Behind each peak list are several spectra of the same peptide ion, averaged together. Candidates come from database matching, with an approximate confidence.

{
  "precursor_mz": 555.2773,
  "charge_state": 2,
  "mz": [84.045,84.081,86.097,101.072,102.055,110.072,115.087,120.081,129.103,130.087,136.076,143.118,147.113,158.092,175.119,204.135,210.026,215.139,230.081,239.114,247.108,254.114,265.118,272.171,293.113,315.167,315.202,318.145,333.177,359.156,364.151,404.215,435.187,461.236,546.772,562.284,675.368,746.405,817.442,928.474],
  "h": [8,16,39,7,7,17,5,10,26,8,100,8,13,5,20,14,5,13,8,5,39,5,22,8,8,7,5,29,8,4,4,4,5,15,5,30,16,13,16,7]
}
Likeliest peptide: YT(+27.99)AAITGAEGK 55% / (+27.99)-YTAAITGAEGK 40%
Positional isomers that this scan does not fully resolve.
Species: Escherichia coli
Identified fragments, taking the likeliest candidate: 147.113 -> y1 | 204.135 -> y2 | 333.177 -> y3 | 404.215 -> y4 | 461.236 -> y5 | 562.284 -> y6 | 675.368 -> y7 | 746.405 -> y8 | 817.442 -> y9 | 293.113 -> b2 | 364.151 -> b3 | 435.187 -> b4 | 129.103 -> y1-H2O | 130.087 -> y1-NH3 | 315.167 -> y3-H2O | 928.474 -> y10-H2O | 265.118 -> a2 | 215.139 -> internal-IT | 359.156 -> internal-TGAE | 84.045 -> Imm-E-H2O | 84.081 -> Imm-K-NH3 | 86.097 -> Imm-L/I | 102.055 -> Imm-E | 136.076 -> Imm-Y

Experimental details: Source organism: Escherichia coli. Precursor fragmentation: HCD.